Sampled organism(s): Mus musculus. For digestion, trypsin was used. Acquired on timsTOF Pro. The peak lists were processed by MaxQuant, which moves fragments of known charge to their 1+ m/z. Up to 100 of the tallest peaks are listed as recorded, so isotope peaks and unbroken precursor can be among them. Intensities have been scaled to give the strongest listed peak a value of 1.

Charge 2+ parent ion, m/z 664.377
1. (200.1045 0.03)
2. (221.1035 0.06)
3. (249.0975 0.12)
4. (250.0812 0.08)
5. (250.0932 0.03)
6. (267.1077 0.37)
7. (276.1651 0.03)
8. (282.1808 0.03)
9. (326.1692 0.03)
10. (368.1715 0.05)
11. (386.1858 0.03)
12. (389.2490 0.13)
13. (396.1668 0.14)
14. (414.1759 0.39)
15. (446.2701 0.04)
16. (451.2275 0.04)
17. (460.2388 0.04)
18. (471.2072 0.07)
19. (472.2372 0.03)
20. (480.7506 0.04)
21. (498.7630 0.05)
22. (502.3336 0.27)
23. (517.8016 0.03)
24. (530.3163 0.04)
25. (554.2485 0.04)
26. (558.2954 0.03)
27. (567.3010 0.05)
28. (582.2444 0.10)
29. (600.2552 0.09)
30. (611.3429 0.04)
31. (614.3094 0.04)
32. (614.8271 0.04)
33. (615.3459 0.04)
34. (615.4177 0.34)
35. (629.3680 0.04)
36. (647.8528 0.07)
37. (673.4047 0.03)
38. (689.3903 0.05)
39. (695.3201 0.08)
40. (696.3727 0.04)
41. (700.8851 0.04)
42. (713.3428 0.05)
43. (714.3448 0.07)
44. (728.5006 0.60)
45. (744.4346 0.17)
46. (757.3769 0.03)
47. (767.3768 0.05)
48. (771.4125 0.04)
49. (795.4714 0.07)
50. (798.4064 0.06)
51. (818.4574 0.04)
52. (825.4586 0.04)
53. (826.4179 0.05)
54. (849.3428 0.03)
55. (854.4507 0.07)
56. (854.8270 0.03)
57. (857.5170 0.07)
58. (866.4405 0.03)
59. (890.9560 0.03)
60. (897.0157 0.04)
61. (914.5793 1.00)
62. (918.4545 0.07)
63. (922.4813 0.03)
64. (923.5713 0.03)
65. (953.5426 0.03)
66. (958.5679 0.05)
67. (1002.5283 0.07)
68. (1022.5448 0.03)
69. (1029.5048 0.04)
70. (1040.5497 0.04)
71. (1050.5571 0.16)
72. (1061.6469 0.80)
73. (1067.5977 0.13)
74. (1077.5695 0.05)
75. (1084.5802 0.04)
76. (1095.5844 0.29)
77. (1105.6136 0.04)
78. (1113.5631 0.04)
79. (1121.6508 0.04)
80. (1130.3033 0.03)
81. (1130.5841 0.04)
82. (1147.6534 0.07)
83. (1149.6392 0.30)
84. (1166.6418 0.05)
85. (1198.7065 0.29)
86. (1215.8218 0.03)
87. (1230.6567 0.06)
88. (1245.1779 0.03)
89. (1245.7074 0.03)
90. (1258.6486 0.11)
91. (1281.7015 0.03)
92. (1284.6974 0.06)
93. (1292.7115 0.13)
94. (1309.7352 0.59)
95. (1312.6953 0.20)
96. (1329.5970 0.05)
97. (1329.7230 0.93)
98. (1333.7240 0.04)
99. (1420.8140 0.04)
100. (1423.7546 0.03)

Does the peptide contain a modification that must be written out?
The answer is no.

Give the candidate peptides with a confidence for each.
EHFWLLLLTR - firm

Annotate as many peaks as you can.
- y2, 276.1651
- y3, 389.2490
- y4, 502.3336
- y5, 615.4177
- y6, 728.5006
- y7, 914.5793
- y8, 1061.6469
- y9, 1198.7065
- b2, 267.1077
- b3, 414.1759
- b4, 600.2552
- b5, 713.3428
- b6, 826.4179
- b2-18, 249.0975
- b3-18, 396.1668
- b4-18, 582.2444